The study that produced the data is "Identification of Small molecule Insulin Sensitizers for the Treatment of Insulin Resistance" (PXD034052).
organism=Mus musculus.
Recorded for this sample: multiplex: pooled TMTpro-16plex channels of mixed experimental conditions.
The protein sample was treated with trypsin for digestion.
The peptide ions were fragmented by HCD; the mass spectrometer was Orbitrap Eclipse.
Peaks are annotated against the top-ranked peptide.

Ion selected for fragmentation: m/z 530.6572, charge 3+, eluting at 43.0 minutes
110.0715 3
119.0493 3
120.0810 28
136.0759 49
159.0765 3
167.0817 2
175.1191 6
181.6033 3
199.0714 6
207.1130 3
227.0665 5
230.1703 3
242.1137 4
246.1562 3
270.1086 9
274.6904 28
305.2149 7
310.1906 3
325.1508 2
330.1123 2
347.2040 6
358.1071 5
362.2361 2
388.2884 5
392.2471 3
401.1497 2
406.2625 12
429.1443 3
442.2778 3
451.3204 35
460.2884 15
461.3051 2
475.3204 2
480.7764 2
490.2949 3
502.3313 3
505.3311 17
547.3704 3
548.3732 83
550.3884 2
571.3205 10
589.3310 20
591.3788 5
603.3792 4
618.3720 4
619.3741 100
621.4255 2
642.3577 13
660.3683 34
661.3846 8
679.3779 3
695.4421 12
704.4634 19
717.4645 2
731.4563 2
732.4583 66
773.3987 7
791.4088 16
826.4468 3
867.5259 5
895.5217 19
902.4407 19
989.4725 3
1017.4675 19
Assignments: [(451.3204, "y1+ +K(tmtpro)"), (548.3732, "y2+ +P"), (274.6904, "y2++"), (695.4421, "y3+ +F"), (406.2625, "b1+ +(tmtpro)-T"), (505.3311, "b2+ +V"), (619.3741, "b3+ +N"), (732.4583, "b4+ +I"), (895.5217, "b5+ +Y"), (591.3788, "a3+"), (704.4634, "a4+"), (867.5259, "a5+"), (120.0810, "imm F"), (136.0759, "imm Y"), (305.2149, "tag ion")]
Proposed peptides:
- (tmtpro)-TVNIYFPK(tmtpro) [almost certain, 99%]
Calculated mass: 1588.9474 Da
Precursor mass error: +1.5 ppm
Bonds covered: 7 of 7
Source protein: Phospholipase A-2-activating protein (Plaa, P27612)
Species: Mus musculus